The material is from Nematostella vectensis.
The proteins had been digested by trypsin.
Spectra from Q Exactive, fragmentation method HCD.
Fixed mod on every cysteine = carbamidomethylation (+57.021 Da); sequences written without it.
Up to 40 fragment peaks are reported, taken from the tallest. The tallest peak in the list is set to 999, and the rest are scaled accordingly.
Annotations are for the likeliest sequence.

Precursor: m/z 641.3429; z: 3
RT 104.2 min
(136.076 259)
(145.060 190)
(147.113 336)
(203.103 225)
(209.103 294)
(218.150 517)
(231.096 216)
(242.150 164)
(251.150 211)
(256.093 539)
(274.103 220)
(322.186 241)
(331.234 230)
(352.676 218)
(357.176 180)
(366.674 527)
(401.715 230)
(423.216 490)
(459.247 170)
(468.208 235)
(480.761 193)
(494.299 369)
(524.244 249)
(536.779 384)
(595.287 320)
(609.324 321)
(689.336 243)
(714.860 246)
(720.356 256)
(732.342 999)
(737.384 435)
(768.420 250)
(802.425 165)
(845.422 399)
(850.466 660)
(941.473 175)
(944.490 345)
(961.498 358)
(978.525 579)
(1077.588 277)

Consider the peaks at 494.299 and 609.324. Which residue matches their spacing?
The peaks are 115.025 apart, matching aspartate (D) with residue mass 115.027.

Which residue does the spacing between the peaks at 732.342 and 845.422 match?
Between the peaks lies a gap of 113.080, matching leucine or isoleucine (L/I), for which the residue mass is 113.084.

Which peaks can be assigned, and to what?
y1+ = 147.113; y2+ = 218.150; y3+ = 331.234; y4+ = 494.299; y5+ = 609.324; y6+ = 737.384; y7+ = 850.466; y8+ = 978.525; y9+ = 1077.588; y13++ = 768.420; b1+ = 145.060; b2+ = 274.103; b4+ = 524.244; b5+ = 595.287; b6+ = 732.342; b6++ = 366.674; b7+ = 845.422; b7++ = 423.216; b8+ = 944.490; b9++ = 536.779; b12++ = 714.860; y6-NH3+ = 720.356; y8-NH3+ = 961.498; y8-H2O++ = 480.761; b2-H2O+ = 256.093; internal HA = 209.103; internal QL = 242.150; internal IH = 251.150; internal IHA = 322.186; internal LQD = 357.176; internal IHAH = 459.247; immonium Y = 136.076

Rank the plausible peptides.
1. [Carbamyl]-TEIHAHLVQLQDYLAK	90%

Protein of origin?
Uncharacterized protein (NEMVEDRAFT_v1g248130, A7SYQ0), residues 151 to 166.